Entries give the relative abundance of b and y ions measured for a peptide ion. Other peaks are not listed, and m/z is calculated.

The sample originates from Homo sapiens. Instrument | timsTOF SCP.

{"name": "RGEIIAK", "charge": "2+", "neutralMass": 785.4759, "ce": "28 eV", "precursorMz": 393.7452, "mz": [218.150, 331.234, 343.172, 456.257, 569.341, 630.382, 640.378], "intensity": [22, 23, 69, 56, 100, 9, 37], "ion": ["y2", "y3", "b3", "b4", "b5", "y6", "b6"]}

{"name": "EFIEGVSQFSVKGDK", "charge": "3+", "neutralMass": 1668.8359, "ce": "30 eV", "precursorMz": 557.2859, "mz": [262.140, 277.118, 319.161, 390.202, 447.256, 498.261, 519.245, 547.796, 576.266, 576.306, 633.357, 640.828, 676.348, 697.370, 762.367, 780.425, 890.425, 908.484, 995.516, 1094.584, 1151.605], "intensity": [73, 61, 100, 31, 48, 79, 64, 64, 49, 96, 44, 73, 19, 78, 50, 48, 5, 13, 22, 33, 21], "ion": ["y2", "b2", "y3", "b3", "y4", "y9^2+", "b4", "y10^2+", "b5", "y11^2+", "y6", "y12^2+", "b12^2+", "y13^2+", "b7", "y7", "b8", "y8", "y9", "y10", "y11"]}

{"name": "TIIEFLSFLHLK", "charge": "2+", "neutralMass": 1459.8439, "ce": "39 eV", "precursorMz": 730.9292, "mz": [328.223, 397.256, 457.266, 744.440, 1133.635], "intensity": [100, 53, 83, 67, 34], "ion": ["b3", "y3", "b4", "y6", "y9"]}

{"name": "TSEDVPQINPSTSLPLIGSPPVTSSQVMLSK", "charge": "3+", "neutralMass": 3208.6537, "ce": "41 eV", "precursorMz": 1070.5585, "mz": [347.229, 532.225, 637.345, 870.420, 984.463, 1081.516], "intensity": [79, 78, 100, 28, 60, 36], "ion": ["y3", "b5", "y12^2+", "b8", "b9", "b10"]}

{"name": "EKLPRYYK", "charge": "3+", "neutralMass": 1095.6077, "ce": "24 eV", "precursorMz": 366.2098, "mz": [310.176, 363.700, 371.229, 420.242, 473.239, 629.341, 726.393, 839.477], "intensity": [90, 70, 100, 67, 43, 55, 62, 78], "ion": ["y2", "y5^2+", "b3", "y6^2+", "y3", "y4", "y5", "y6"]}

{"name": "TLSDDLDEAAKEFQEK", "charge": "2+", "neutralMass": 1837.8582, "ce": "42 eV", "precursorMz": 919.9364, "mz": [276.155, 302.171, 417.198, 532.225, 551.282, 680.325, 760.336, 808.420, 879.457, 889.379, 950.494, 960.416, 1079.537, 1194.564, 1307.648], "intensity": [25, 83, 80, 100, 66, 8, 33, 19, 78, 69, 70, 56, 62, 38, 36], "ion": ["y2", "b3", "b4", "b5", "y4", "y5", "b7", "y6", "y7", "b8", "y8", "b9", "y9", "y10", "y11"]}

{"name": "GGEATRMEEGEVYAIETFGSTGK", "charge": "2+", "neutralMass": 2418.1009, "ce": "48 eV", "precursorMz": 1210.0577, "mz": [305.182, 596.304, 697.352, 703.319, 826.394, 961.404, 1010.515, 1409.600], "intensity": [92, 100, 27, 10, 64, 96, 24, 47], "ion": ["y3", "y6", "y7", "b7", "y8", "b9", "y10", "b13"]}

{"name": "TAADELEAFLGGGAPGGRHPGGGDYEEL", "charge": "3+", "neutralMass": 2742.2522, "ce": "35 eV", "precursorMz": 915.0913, "mz": [244.129, 359.156, 488.199, 553.250, 601.283, 720.829, 730.325, 784.858, 801.362, 813.369, 841.880, 898.422, 904.440, 948.431, 971.956, 981.477, 1007.474, 1061.515, 1071.996, 1118.536, 1128.538, 1193.059, 1250.572, 1286.091, 1286.576], "intensity": [49, 17, 46, 28, 58, 38, 69, 45, 40, 37, 84, 46, 34, 94, 75, 52, 34, 30, 100, 47, 45, 66, 5, 56, 56], "ion": ["b3", "b4", "b5", "y4", "b6", "y14^2+", "b7", "y16^2+", "b8", "y17^2+", "y18^2+", "y19^2+", "b19^2+", "b9", "y20^2+", "b21^2+", "y21^2+", "b10", "y22^2+", "b11", "y23^2+", "y24^2+", "y25^2+", "y26^2+", "y12"]}